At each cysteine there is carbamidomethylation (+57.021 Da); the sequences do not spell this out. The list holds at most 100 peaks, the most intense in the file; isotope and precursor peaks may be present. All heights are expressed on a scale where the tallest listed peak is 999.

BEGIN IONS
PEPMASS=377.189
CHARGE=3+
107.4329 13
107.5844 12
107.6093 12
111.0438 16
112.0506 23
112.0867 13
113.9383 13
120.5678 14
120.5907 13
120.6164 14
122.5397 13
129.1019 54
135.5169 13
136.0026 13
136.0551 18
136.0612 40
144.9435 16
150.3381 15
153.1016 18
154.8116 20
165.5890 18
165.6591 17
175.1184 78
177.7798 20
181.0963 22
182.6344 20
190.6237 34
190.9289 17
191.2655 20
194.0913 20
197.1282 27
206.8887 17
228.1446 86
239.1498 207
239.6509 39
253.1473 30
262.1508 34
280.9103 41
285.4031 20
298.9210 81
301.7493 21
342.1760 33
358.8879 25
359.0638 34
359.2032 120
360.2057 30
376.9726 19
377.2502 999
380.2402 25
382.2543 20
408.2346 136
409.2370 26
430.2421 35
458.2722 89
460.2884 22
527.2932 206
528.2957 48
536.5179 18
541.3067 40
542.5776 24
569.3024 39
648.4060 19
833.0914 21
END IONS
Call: RAPT[Phospho]PPAPSR (0.99)
Modified residues: phosphorylation on T4 | Chemical formula: C45H77N16O16P | Theoretical neutral mass: 1128.5441 Da
Peak identities: 112.0867 is immonium R-NH3, 175.1184 is y1, 228.1446 is b2, 253.1473 is b5-H3PO4^2, 262.1508 is y2, 342.1760 is y3-NH3, 359.2032 is y3, 360.2057 is y3 iso1, 408.2346 is b4-H3PO4, 409.2370 is b4-H3PO4 iso1, 430.2421 is y4, 527.2932 is y5, 528.2957 is y5 iso1

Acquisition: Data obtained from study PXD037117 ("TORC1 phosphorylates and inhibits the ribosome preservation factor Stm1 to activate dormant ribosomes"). Species in the dataset: Saccharomyces cerevisiae and Homo sapiens. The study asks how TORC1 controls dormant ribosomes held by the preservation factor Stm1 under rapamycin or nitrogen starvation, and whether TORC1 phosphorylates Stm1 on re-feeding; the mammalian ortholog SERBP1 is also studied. Sample conditions: extract: phosphopeptides (Fe(III)-IMAC enrichment). The instrument in this experiment was Orbitrap Fusion Lumos.